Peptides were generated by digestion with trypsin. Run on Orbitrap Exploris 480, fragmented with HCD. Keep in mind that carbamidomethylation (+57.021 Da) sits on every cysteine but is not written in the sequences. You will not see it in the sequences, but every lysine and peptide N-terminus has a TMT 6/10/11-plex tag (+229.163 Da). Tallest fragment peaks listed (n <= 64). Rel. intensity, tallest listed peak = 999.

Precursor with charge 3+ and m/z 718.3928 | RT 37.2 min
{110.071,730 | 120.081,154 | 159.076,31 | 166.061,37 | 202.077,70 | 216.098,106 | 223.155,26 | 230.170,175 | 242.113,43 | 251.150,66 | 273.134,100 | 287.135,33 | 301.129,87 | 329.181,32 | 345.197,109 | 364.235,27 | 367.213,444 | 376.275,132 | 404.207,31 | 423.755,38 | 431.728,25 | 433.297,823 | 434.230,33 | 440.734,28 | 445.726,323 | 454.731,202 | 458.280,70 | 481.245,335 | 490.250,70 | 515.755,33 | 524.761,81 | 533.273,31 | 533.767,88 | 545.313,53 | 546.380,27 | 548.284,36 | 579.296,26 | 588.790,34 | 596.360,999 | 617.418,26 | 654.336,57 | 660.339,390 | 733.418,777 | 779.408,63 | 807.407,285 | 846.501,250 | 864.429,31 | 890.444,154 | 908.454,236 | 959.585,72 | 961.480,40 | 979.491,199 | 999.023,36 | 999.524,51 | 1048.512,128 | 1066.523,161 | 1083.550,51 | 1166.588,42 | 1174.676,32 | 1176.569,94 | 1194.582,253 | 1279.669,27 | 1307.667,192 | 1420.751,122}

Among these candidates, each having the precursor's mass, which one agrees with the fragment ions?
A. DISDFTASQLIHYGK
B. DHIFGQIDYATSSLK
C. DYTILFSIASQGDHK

The answer is A, DISDFTASQLIHYGK. In terms of matched b and y ions, the counts are 21 for A, 2 for B and 2 for C.

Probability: 99%
Annotated peaks: 376.28 is y1; 433.30 is y2; 596.36 is y3; 733.42 is y4; 367.21 is y4++; 846.50 is y5; 423.76 is y5++; 959.59 is y6; 1174.68 is y8; 345.20 is b1; 458.28 is b2; 545.31 is b3; 660.34 is b4; 807.41 is b5; 908.45 is b6; 979.49 is b7; 1066.52 is b8; 1194.58 is b9; 1307.67 is b10; 1420.75 is b11; 779.41 is b12++; 890.44 is b6-H2O; 961.48 is b7-H2O; 1048.51 is b8-H2O; 1176.57 is b9-H2O; 1166.59 is a9; 1279.67 is a10; 159.08 is internal AS; 216.10 is internal SQ; 223.16 is internal IH-CO; 251.15 is internal IH; 273.13 is internal HY-CO; 287.14 is internal ASQ; 301.13 is internal HY; 329.18 is internal SQL; 364.24 is internal LIH; 110.07 is imm. H; 120.08 is imm. F; 230.17 is cleaved tag